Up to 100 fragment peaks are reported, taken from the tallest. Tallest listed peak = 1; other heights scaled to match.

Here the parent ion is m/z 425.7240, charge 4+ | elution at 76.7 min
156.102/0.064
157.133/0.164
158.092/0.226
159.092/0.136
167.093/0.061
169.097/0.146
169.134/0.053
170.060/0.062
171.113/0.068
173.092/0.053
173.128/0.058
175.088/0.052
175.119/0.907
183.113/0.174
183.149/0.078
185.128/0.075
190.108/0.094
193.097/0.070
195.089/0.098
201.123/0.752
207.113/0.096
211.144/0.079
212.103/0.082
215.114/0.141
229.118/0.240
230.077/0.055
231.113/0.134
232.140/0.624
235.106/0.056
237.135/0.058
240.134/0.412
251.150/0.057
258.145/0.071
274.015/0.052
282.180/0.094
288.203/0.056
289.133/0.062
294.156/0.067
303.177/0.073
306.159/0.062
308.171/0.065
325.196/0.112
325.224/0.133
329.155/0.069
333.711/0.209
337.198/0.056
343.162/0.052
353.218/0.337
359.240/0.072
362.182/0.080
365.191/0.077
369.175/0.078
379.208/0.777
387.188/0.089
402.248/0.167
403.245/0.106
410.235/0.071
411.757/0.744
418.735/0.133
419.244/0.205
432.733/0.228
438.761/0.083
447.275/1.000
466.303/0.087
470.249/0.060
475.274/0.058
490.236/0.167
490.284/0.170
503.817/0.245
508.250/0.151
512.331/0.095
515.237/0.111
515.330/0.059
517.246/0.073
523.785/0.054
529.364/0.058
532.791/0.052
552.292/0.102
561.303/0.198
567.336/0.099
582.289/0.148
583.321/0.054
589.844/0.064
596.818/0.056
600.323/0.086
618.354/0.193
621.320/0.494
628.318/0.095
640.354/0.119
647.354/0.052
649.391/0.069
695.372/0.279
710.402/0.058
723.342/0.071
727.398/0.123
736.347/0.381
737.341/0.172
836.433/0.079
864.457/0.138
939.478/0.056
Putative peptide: KEELGLGHLSGAEFGR, 0.99
Modifications: none | Explained intensity: 33% | Backbone bonds with an ion: 11 of 15 | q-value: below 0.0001 | Species: Ruegeria pomeroyi
Fragment annotation: 158.09 = y1-NH3; 175.12 = y1; 190.11 = y3²⁺; 215.11 = y2-NH3; 232.14 = y2; 240.13 = b2-H2O; 258.15 = b2; 308.17 = int LGH; 362.18 = y3-NH3; 365.19 = int GLGH; 369.18 = b3-H2O; 379.21 = y3; 387.19 = b3; 432.73 = b8²⁺; 490.24 = y4-H2O; 508.25 = y4; 523.79 = b10-H2O²⁺; 532.79 = b10²⁺; 552.29 = b11-H2O²⁺; 561.30 = b11²⁺; 596.82 = b12²⁺; 723.34 = y7; 727.40 = b7; 836.43 = y8; 864.46 = b8

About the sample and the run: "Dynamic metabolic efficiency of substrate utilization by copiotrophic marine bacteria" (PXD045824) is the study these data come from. Organisms in this study: Alteromonas macleodii and Ruegeria pomeroyi DSS-3. Recorded for this sample: strain: DSS-3; material: cells; medium: glucose + acetate. Protease: trypsin. The measurements were made on Orbitrap Fusion.